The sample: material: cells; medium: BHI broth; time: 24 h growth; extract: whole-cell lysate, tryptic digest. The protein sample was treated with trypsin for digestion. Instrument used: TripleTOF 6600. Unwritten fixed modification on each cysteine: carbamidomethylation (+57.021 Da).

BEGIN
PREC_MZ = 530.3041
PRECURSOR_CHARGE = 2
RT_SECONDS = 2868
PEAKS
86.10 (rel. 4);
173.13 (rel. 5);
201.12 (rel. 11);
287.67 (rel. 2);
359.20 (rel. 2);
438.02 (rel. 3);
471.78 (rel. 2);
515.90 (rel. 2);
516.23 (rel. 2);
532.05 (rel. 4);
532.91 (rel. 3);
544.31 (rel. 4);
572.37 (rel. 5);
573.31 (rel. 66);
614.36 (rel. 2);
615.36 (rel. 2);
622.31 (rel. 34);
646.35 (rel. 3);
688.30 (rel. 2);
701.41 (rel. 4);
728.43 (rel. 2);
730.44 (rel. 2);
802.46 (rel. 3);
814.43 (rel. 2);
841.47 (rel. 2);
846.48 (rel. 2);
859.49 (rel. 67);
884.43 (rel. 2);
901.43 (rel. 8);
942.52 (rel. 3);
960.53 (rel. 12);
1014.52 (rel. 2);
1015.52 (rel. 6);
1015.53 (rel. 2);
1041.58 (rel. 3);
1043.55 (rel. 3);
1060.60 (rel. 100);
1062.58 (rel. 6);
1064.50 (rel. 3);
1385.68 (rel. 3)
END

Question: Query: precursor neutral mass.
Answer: A neutral mass of 1058.594 Da follows from (m/z − 1.00728) × 2.

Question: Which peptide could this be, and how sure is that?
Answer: VTGTEAAALVK
Confidence in the match: firm

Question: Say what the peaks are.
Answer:
imm. L/I 86.10
a2 173.13
b2 201.12
b4 359.20
y6 572.37
y7 701.41
y8 802.46
b9 814.43
y9-H2O 841.47
y9 859.49
y10-H2O 942.52
y10 960.53

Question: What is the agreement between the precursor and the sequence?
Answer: The calculated m/z is 530.3059, so the error is -3.3 ppm.